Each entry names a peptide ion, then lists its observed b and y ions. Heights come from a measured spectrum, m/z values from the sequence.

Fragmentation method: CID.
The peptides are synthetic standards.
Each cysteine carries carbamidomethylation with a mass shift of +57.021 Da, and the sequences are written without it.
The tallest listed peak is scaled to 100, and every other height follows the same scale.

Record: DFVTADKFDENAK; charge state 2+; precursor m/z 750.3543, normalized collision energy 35
263.1026	8	b2+
332.1928	5	y3+
362.1711	4	b3+
426.2165	1	y7++
461.2354	12	y4+
463.2187	3	b4+
483.7300	2	y8++
519.2485	2	y9++
534.2559	1	b5+
569.7724	22	y10++
576.2624	14	y5+
619.3066	18	y11++
641.7830	2	b11++
649.2828	2	b6+
692.8408	28	y12++
723.3308	100	y6+
777.3777	1	b7+
851.4258	15	y7+
924.4462	4	b8+
966.4527	17	y8+
1037.4899	15	y9+
1039.4731	17	b9+
1138.5375	21	y10+
1168.5157	5	b10+
1237.6060	2	y11+
1282.5586	2	b11+
1353.5957	2	b12+

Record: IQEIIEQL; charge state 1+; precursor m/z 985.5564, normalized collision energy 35
371.1925	11	b3+
484.2766	10	b4+
502.2871	2	y4+
597.3607	9	b5+
615.3712	2	y5+
726.4033	76	b6+
854.4618	100	b7+
872.4724	2	y7+

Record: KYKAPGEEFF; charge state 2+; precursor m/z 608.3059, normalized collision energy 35
292.1656	15	b2+
313.1547	22	y2+
387.7109	3	b7++
420.2605	17	b3+
442.1973	2	y3+
452.2322	11	b8++
491.2976	44	b4+
525.7664	100	b9++
571.2399	1	y4+
588.3504	2	b5+
645.3719	2	b6+
725.3141	83	y6+
774.4145	18	b7+
796.3512	39	y7+
903.4570	36	b8+
924.4462	22	y8+
1050.5255	10	b9+
1087.5095	53	y9+

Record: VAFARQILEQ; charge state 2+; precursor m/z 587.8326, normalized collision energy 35
273.1634	2	b5++
276.1190	18	y2+
318.1812	2	b3+
389.2183	35	b4+
429.2456	1	y7++
450.2767	5	b8++
502.2871	32	y4+
514.7980	29	b9++
538.2984	4	y9++
545.3195	7	b5+
630.3457	5	y5+
673.3780	8	b6+
786.4468	81	y6+
857.4839	9	y7+
899.5461	100	b8+
1004.5524	10	y8+
1028.5887	81	b9+

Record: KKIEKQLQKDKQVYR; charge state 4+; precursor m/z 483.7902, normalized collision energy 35
175.1190	2	y1+
283.1583	2	y4++
314.2130	2	b5++
338.1823	4	y2+
347.2057	6	y5++
370.2813	2	b3+
378.2423	2	b6++
393.2278	2	y9+++
404.7192	2	y6++
413.9188	1	b10+++
434.7844	4	b7++
435.9140	7	y10+++
437.2507	11	y3+
456.6172	6	b11+++
468.7667	8	y7++
499.3239	6	b4+
521.6265	3	y12+++
532.7960	5	y8++
559.3212	49	y13+++
562.8611	3	b9++
565.3093	8	y4+
586.6806	5	b14+++
589.3380	11	y9++
602.0195	100	y14+++
620.3746	7	b10++
627.4188	4	b5+
653.3673	8	y10++
684.4221	7	b11++
693.4042	2	y5+
717.4148	4	y11++
781.9361	3	y12++
808.4312	1	y6+
838.4781	3	y13++

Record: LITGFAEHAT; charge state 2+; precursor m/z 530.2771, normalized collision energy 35
227.1754	21	b2+
328.1616	11	y3+
338.1585	2	y6++
385.2445	2	b4+
417.1931	19	y8++
435.2294	2	b8++
457.2041	8	y4+
470.7480	23	b9++
473.7351	1	y9++
603.3501	3	b6+
675.3097	8	y6+
732.3926	19	b7+
833.3788	100	y8+
869.4516	3	b8+
940.4887	5	b9+
946.4629	1	y9+

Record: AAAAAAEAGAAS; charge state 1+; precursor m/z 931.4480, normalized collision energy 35
556.2725	6	b7+
627.3097	10	b8+
684.3311	19	b9+
755.3682	67	b10+
826.4053	100	b11+

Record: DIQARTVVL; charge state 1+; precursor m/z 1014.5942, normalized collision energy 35
357.1768	1	b3+
428.2140	2	b4+
584.3151	7	b5+
587.3875	1	y5+
658.4246	3	y6+
685.3628	3	b6+
784.4312	7	b7+
786.4832	7	y7+
883.4996	23	b8+
899.5673	100	y8+

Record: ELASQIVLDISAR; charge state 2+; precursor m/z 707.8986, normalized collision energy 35
243.1339	4	b2+
246.1561	11	y2+
314.1711	4	b3+
333.1881	81	y3+
337.6952	2	y6++
387.2294	2	y7++
401.2031	4	b4+
443.7715	4	y8++
446.2722	75	y4+
507.8008	5	y9++
529.2617	12	b5+
551.3168	7	y10++
561.2991	78	y5+
586.8353	10	y11++
642.3457	33	b6+
643.3774	11	y12++
674.3832	93	y6+
741.4141	29	b7+
773.4516	100	y7+
854.4982	33	b8+
886.5356	56	y8+
969.5251	60	b9+
1014.5942	19	y9+
1082.6093	57	b10+
1101.6262	25	y10+
1169.6412	16	b11+
1172.6633	16	y11+
1240.6783	4	b12+